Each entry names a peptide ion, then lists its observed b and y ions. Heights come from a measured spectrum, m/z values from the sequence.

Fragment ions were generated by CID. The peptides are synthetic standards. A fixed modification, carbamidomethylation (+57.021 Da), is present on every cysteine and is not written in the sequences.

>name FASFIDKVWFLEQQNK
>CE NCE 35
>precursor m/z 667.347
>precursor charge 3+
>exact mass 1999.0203
           MZ    norm. int.    assignment
      219.113             7            b2
      261.156             4            y2
      306.145             3            b3
      380.203             5          y6²⁺
      389.214             5            y3
      453.213             2            b4
      453.738            12          y7²⁺
      517.273            12            y4
      546.777            12          y8²⁺
      547.787            16          b9²⁺
      566.297             5            b5
      621.321            18         b10²⁺
      646.315            31            y5
      660.359             1         y10²⁺
      677.863             5         b11²⁺
      681.324             2            b6
      717.872            16         y11²⁺
      742.385            16         b12²⁺
      759.400            21            y6
      774.414            26         y12²⁺
      806.414            10         b13²⁺
      809.419             3            b7
      847.949            19         y13²⁺
      870.443            13         b14²⁺
      891.465           100         y14²⁺
      906.468            11            y7
      908.488            11            b8
      926.983            11         y15²⁺
     1092.547             3            y8
     1094.567             9            b9
     1241.635             5           b10
     1354.719             2           b11

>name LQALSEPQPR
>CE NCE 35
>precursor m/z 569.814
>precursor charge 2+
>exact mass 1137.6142
           MZ    norm. int.    assignment
      175.119             3            y1
      242.150            38            b2
      272.172            20            y2
      313.187            38            b3
      357.182             1          y6²⁺
      400.230             5            y3
      426.271            19            b4
      449.243             3          y8²⁺
      497.283            73            y4
      513.303            17            b5
      626.326            34            y5
      642.346            23            b6
      713.358            82            y6
      739.398             1            b7
      826.442            34            y7
      867.457             7            b8
      897.479           100            y8

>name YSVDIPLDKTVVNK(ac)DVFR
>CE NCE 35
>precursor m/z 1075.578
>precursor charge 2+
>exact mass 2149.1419
           MZ    norm. int.    assignment
      421.256            12            y3
      465.198            11            b4
      536.283             5            y4
      560.311             7          y9²⁺
      578.282             5            b5
      624.359             5         y10²⁺
      675.335             2            b6
      681.872             6         y11²⁺
      706.388             5            y5
      738.414             2         y12²⁺
      786.941            92         y13²⁺
      788.419            11            b7
      820.431            25            y6
      843.483            42         y14²⁺
      900.996            11         y15²⁺
      903.446             4            b8
      919.500            30            y7
      950.531             8         y16²⁺
      994.047             2         y17²⁺
     1018.568            22            y8
     1031.541             4            b9
     1119.616            36            y9
     1132.589             3           b10
     1231.657             6           b11
     1247.711            36           y10
     1330.725             6           b12
     1362.738            12           y11
     1444.768             1           b13
     1475.822             5           y12
     1572.874           100           y13
     1685.958             2           y14
     1729.901             5           b15